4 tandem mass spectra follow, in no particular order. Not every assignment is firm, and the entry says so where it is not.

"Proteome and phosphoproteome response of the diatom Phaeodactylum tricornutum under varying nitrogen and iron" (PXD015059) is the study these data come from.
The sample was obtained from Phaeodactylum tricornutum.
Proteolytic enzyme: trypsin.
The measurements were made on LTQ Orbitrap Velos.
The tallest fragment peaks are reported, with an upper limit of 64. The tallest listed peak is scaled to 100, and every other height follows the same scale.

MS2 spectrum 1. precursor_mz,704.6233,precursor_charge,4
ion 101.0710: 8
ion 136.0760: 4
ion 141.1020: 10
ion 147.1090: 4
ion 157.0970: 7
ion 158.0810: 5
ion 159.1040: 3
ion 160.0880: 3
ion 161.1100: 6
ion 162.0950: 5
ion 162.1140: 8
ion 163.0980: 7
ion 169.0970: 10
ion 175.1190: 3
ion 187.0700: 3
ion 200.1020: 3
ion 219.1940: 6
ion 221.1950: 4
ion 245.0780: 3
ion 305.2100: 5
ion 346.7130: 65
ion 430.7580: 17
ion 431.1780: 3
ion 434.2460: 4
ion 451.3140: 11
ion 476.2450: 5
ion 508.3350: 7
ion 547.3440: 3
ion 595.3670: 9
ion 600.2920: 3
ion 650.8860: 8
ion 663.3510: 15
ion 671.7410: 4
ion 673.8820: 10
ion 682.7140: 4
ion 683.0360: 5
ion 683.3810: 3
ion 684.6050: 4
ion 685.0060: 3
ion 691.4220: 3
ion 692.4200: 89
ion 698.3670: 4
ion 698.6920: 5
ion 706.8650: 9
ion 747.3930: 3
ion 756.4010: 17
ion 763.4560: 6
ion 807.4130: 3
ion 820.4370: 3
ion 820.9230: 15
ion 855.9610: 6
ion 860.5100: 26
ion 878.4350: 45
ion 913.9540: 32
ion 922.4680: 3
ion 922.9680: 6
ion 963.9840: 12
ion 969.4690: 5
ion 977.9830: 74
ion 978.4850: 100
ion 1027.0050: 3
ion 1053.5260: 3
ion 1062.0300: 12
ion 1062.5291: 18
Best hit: (+304.21)-EITSYDRGVSVEDAQPAPSGK(+304.21) at M+1, 95%
Mods: an iTRAQ 8-plex tag on the N-terminus and an iTRAQ 8-plex tag on K21; Taxon: Phaeodactylum tricornutum
Fragment assignments:
ion 101.0710: 8 [imm Q]
ion 136.0760: 4 [imm Y]
ion 141.1020: 10 [internal PA-CO]
ion 147.1090: 4 [?]
ion 157.0970: 7 [internal GV]
ion 158.0810: 5 [?]
ion 159.1040: 3 [?]
ion 160.0880: 3 [?]
ion 161.1100: 6 [?]
ion 162.0950: 5 [?]
ion 162.1140: 8 [?]
ion 163.0980: 7 [?]
ion 169.0970: 10 [internal PA]
ion 175.1190: 3 [?]
ion 187.0700: 3 [internal DA]
ion 200.1020: 3 [internal AQ]
ion 219.1940: 6 [?]
ion 221.1950: 4 [?]
ion 245.0780: 3 [internal ED]
ion 305.2100: 5 [tag ion]
ion 346.7130: 65 [y4++]
ion 430.7580: 17 [y6++]
ion 431.1780: 3 [internal SVED]
ion 434.2460: 4 [?]
ion 451.3140: 11 [y1]
ion 476.2450: 5 [?]
ion 508.3350: 7 [y2]
ion 547.3440: 3 [?]
ion 595.3670: 9 [y3]
ion 600.2920: 3 [?]
ion 650.8860: 8 [?]
ion 663.3510: 15 [b9++]
ion 671.7410: 4 [?]
ion 673.8820: 10 [?]
ion 682.7140: 4 [?]
ion 683.0360: 5 [?]
ion 683.3810: 3 [?]
ion 684.6050: 4 [?]
ion 685.0060: 3 [?]
ion 691.4220: 3 [?]
ion 692.4200: 89 [y4]
ion 698.3670: 4 [?]
ion 698.6920: 5 [?]
ion 706.8650: 9 [b10++]
ion 747.3930: 3 [b11-H2O++]
ion 756.4010: 17 [b11++]
ion 763.4560: 6 [y5]
ion 807.4130: 3 [?]
ion 820.4370: 3 [?]
ion 820.9230: 15 [b12++]
ion 855.9610: 6 [?]
ion 860.5100: 26 [y6]
ion 878.4350: 45 [b13++]
ion 913.9540: 32 [b14++]
ion 922.4680: 3 [?]
ion 922.9680: 6 [?]
ion 963.9840: 12 [?]
ion 969.4690: 5 [b15-NH3++]
ion 977.9830: 74 [b15++]
ion 978.4850: 100 [b15++ M+1]
ion 1027.0050: 3 [?]
ion 1053.5260: 3 [?]
ion 1062.0300: 12 [b17++]
ion 1062.5291: 18 [b17++ M+1]

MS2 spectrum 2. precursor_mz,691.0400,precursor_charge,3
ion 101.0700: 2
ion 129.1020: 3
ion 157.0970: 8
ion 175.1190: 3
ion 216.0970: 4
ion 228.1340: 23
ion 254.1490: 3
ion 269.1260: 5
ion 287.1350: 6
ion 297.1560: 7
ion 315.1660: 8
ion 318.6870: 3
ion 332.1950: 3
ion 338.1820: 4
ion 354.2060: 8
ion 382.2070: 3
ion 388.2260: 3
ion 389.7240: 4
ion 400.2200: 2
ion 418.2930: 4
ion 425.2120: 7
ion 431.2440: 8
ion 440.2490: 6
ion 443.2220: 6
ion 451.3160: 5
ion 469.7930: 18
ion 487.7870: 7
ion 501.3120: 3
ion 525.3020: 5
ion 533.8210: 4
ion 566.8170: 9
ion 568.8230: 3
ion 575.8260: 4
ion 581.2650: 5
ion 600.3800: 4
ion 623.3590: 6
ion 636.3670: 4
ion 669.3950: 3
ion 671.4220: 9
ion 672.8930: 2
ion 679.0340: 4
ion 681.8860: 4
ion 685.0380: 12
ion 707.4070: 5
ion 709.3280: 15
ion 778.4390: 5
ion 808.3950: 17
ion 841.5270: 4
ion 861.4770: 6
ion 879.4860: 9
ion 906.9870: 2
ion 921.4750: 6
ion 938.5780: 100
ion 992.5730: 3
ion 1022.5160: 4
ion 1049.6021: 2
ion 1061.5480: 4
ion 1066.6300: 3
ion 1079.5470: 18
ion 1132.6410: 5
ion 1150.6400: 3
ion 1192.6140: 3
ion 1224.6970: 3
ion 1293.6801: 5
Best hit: (+304.21)-IAM(+15.99)AATLGTLVQQ(+0.98)NYR, 70%; (+304.21)-IAM(+15.99)AATLGTLVQQN(+0.98)YR, 25%
These differ only in where the modification sits.
Taxon: Phaeodactylum tricornutum
Fragment assignments, assuming the first:
ion 101.0700: 2 [imm Q]
ion 129.1020: 3 [?]
ion 157.0970: 8 [?]
ion 175.1190: 3 [y1]
ion 216.0970: 4 [?]
ion 228.1340: 23 [?]
ion 254.1490: 3 [?]
ion 269.1260: 5 [?]
ion 287.1350: 6 [?]
ion 297.1560: 7 [?]
ion 315.1660: 8 [?]
ion 318.6870: 3 [?]
ion 332.1950: 3 [?]
ion 338.1820: 4 [y2]
ion 354.2060: 8 [?]
ion 382.2070: 3 [?]
ion 388.2260: 3 [?]
ion 389.7240: 4 [?]
ion 400.2200: 2 [?]
ion 418.2930: 4 [b1]
ion 425.2120: 7 [?]
ion 431.2440: 8 [?]
ion 440.2490: 6 [?]
ion 443.2220: 6 [?]
ion 451.3160: 5 [?]
ion 469.7930: 18 [?]
ion 487.7870: 7 [?]
ion 501.3120: 3 [?]
ion 525.3020: 5 [?]
ion 533.8210: 4 [?]
ion 566.8170: 9 [?]
ion 568.8230: 3 [?]
ion 575.8260: 4 [?]
ion 581.2650: 5 [y4]
ion 600.3800: 4 [?]
ion 623.3590: 6 [?]
ion 636.3670: 4 [b3]
ion 669.3950: 3 [?]
ion 671.4220: 9 [?]
ion 672.8930: 2 [?]
ion 679.0340: 4 [?]
ion 681.8860: 4 [?]
ion 685.0380: 12 [precursor-H2O+++]
ion 707.4070: 5 [b4]
ion 709.3280: 15 [y5]
ion 778.4390: 5 [b5]
ion 808.3950: 17 [y6]
ion 841.5270: 4 [?]
ion 861.4770: 6 [b6-H2O]
ion 879.4860: 9 [b6]
ion 906.9870: 2 [?]
ion 921.4750: 6 [y7]
ion 938.5780: 100 [?]
ion 992.5730: 3 [b7]
ion 1022.5160: 4 [y8]
ion 1049.6021: 2 [b8]
ion 1061.5480: 4 [y9-H2O]
ion 1066.6300: 3 [?]
ion 1079.5470: 18 [y9]
ion 1132.6410: 5 [b9-H2O]
ion 1150.6400: 3 [b9]
ion 1192.6140: 3 [y10]
ion 1224.6970: 3 [?]
ion 1293.6801: 5 [y11]

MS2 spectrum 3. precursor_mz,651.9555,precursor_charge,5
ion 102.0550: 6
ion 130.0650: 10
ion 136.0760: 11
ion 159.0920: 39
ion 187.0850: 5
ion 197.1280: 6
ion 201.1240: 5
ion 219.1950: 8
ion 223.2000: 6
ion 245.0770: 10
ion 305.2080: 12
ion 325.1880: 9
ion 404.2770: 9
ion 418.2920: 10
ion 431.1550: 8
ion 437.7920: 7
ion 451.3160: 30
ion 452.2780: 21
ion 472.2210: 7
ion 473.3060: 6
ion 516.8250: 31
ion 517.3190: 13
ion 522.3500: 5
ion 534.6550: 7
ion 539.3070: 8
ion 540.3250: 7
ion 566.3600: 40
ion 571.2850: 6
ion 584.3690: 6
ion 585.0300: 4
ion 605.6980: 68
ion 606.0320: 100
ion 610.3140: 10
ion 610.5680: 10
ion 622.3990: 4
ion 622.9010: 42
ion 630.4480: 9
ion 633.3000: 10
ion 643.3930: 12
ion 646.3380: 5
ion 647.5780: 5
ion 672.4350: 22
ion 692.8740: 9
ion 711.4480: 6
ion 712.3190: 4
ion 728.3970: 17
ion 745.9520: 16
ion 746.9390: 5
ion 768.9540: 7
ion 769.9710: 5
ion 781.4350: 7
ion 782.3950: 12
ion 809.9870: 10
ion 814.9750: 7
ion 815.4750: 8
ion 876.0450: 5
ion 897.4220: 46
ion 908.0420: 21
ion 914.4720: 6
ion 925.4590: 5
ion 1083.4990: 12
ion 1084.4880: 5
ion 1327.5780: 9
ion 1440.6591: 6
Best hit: (+304.21)-FSNEDWEDLPVQM(+15.99)VIVSAGIK(+304.21)PR at M+1, 99%
Mods: an iTRAQ 8-plex tag on the N-terminus, oxidation on M13 and an iTRAQ 8-plex tag on K21; Taxon: Phaeodactylum tricornutum
Fragment assignments:
ion 102.0550: 6 [imm E]
ion 130.0650: 10 [?]
ion 136.0760: 11 [?]
ion 159.0920: 39 [imm W]
ion 187.0850: 5 [?]
ion 197.1280: 6 [internal PV]
ion 201.1240: 5 [?]
ion 219.1950: 8 [?]
ion 223.2000: 6 [?]
ion 245.0770: 10 [internal ED]
ion 305.2080: 12 [?]
ion 325.1880: 9 [internal PVQ]
ion 404.2770: 9 [?]
ion 418.2920: 10 [?]
ion 431.1550: 8 [internal EDW]
ion 437.7920: 7 [y5++]
ion 451.3160: 30 [?]
ion 452.2780: 21 [b1]
ion 472.2210: 7 [internal PVQM(+15.99)]
ion 473.3060: 6 [y6++]
ion 516.8250: 31 [y7++]
ion 517.3190: 13 [?]
ion 522.3500: 5 [?]
ion 534.6550: 7 [?]
ion 539.3070: 8 [b2]
ion 540.3250: 7 [y12+++]
ion 566.3600: 40 [y8++]
ion 571.2850: 6 [internal PVQM(+15.99)V]
ion 584.3690: 6 [?]
ion 585.0300: 4 [?]
ion 605.6980: 68 [y14+++]
ion 606.0320: 100 [y14+++ M+1]
ion 610.3140: 10 [?]
ion 610.5680: 10 [?]
ion 622.3990: 4 [?]
ion 622.9010: 42 [y9++]
ion 630.4480: 9 [?]
ion 633.3000: 10 [?]
ion 643.3930: 12 [y15+++]
ion 646.3380: 5 [?]
ion 647.5780: 5 [?]
ion 672.4350: 22 [y10++]
ion 692.8740: 9 [?]
ion 711.4480: 6 [?]
ion 712.3190: 4 [?]
ion 728.3970: 17 [?]
ion 745.9520: 16 [y11++]
ion 746.9390: 5 [?]
ion 768.9540: 7 [?]
ion 769.9710: 5 [?]
ion 781.4350: 7 [?]
ion 782.3950: 12 [b4]
ion 809.9870: 10 [y12++]
ion 814.9750: 7 [?]
ion 815.4750: 8 [?]
ion 876.0450: 5 [y14-CH4SO++]
ion 897.4220: 46 [b5]
ion 908.0420: 21 [y14++]
ion 914.4720: 6 [?]
ion 925.4590: 5 [?]
ion 1083.4990: 12 [b6]
ion 1084.4880: 5 [?]
ion 1327.5780: 9 [b8]
ion 1440.6591: 6 [b9]

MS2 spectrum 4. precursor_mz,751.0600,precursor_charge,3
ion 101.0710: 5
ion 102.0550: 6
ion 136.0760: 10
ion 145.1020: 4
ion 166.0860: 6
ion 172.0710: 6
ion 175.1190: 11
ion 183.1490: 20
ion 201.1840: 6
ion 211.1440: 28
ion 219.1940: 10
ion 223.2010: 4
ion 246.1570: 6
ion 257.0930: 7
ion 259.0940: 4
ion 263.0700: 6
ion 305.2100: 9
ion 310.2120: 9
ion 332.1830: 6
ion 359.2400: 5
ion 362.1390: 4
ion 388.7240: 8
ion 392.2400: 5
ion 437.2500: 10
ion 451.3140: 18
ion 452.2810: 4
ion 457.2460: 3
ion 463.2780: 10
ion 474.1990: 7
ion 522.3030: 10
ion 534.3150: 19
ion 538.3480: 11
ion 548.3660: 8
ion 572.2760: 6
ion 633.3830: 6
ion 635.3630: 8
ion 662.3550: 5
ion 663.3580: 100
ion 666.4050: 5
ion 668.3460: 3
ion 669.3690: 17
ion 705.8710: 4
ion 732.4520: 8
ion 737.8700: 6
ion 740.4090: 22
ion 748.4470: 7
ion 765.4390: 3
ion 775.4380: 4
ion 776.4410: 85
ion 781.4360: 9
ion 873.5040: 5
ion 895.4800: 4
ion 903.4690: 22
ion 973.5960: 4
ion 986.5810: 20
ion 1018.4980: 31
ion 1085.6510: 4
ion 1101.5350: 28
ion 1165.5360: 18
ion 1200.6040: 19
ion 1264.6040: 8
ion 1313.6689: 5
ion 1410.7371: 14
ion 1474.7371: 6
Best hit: (+304.21)-SAAEIPLVM(+15.99)DYAFYIAR at M+1, 99%
Mods: an iTRAQ 8-plex tag on the N-terminus and oxidation on M9; Taxon: Phaeodactylum tricornutum
Fragment assignments:
ion 101.0710: 5 [?]
ion 102.0550: 6 [imm E]
ion 136.0760: 10 [imm Y]
ion 145.1020: 4 [?]
ion 166.0860: 6 [?]
ion 172.0710: 6 [?]
ion 175.1190: 11 [y1]
ion 183.1490: 20 [internal IP-CO]
ion 201.1840: 6 [?]
ion 211.1440: 28 [internal IP]
ion 219.1940: 10 [?]
ion 223.2010: 4 [?]
ion 246.1570: 6 [y2]
ion 257.0930: 7 [?]
ion 259.0940: 4 [?]
ion 263.0700: 6 [internal M(+15.99)D]
ion 305.2100: 9 [tag ion]
ion 310.2120: 9 [internal PLV]
ion 332.1830: 6 [?]
ion 359.2400: 5 [y3]
ion 362.1390: 4 [internal VM(+15.99)D]
ion 388.7240: 8 [?]
ion 392.2400: 5 [b1]
ion 437.2500: 10 [?]
ion 451.3140: 18 [?]
ion 452.2810: 4 [?]
ion 457.2460: 3 [internal PLVM(+15.99)]
ion 463.2780: 10 [b2]
ion 474.1990: 7 [?]
ion 522.3030: 10 [y4]
ion 534.3150: 19 [b3]
ion 538.3480: 11 [?]
ion 548.3660: 8 [?]
ion 572.2760: 6 [internal PLVM(+15.99)D]
ion 633.3830: 6 [?]
ion 635.3630: 8 [a4]
ion 662.3550: 5 [?]
ion 663.3580: 100 [b4]
ion 666.4050: 5 [?]
ion 668.3460: 3 [?]
ion 669.3690: 17 [y5]
ion 705.8710: 4 [y12-CH4SO++]
ion 732.4520: 8 [?]
ion 737.8700: 6 [y12++]
ion 740.4090: 22 [y6]
ion 748.4470: 7 [a5]
ion 765.4390: 3 [?]
ion 775.4380: 4 [?]
ion 776.4410: 85 [b5]
ion 781.4360: 9 [?]
ion 873.5040: 5 [b6]
ion 895.4800: 4 [?]
ion 903.4690: 22 [y7]
ion 973.5960: 4 [?]
ion 986.5810: 20 [b7]
ion 1018.4980: 31 [y8]
ion 1085.6510: 4 [b8]
ion 1101.5350: 28 [y9-CH4SO]
ion 1165.5360: 18 [y9]
ion 1200.6040: 19 [y10-CH4SO]
ion 1264.6040: 8 [y10]
ion 1313.6689: 5 [?]
ion 1410.7371: 14 [y12-CH4SO]
ion 1474.7371: 6 [y12]